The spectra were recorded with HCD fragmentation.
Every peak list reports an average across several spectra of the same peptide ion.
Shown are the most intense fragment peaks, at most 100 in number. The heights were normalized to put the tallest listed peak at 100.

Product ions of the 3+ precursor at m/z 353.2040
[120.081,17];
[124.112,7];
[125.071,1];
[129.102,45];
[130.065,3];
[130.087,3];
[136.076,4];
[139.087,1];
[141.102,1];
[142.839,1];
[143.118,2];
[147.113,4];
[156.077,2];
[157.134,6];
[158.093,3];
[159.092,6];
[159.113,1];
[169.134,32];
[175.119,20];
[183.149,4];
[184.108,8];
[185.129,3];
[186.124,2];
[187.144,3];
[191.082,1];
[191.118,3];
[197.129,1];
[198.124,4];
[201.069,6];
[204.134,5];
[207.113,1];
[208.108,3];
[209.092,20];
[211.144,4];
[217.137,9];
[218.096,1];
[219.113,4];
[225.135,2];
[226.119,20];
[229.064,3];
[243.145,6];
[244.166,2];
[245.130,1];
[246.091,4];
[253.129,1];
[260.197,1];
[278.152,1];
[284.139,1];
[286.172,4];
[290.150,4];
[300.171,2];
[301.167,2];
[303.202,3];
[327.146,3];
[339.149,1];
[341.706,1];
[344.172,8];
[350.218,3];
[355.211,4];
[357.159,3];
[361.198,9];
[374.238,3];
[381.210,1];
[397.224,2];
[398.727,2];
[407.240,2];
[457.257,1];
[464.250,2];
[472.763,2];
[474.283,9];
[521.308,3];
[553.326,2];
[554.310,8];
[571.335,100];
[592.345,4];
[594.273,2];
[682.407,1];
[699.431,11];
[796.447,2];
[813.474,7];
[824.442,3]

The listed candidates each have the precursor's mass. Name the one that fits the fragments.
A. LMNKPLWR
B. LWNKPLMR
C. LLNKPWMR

Answer: A
Matching b and y ions: 11 for A, 3 for B and 2 for C.

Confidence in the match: 99%
Fragment matches: 158.09 = y1-NH3 | 159.09 = imm. W | 175.12 = y1 | 183.15 = PL-CO internal | 211.14 = PL internal | 217.14 = a2 | 218.10 = MN-CO internal | 243.15 = NK internal | 245.13 = b2 | 246.09 = MN internal | 286.17 = y4 2+ | 300.17 = LW internal | 341.71 = y5-NH3 2+ | 344.17 = y2-NH3 | 350.22 = y5 2+ | 361.20 = y2 | 397.22 = PLW internal | 398.73 = y6-NH3 2+ | 407.24 = y6 2+ | 457.26 = y3-NH3 | 464.25 = y7-NH3 2+ | 472.76 = y7 2+ | 474.28 = y3 | 553.33 = y4-H2O | 554.31 = y4-NH3 | 571.34 = y4 | 682.41 = y5-NH3 | 699.43 = y5 | 796.45 = y6-NH3 | 813.47 = y6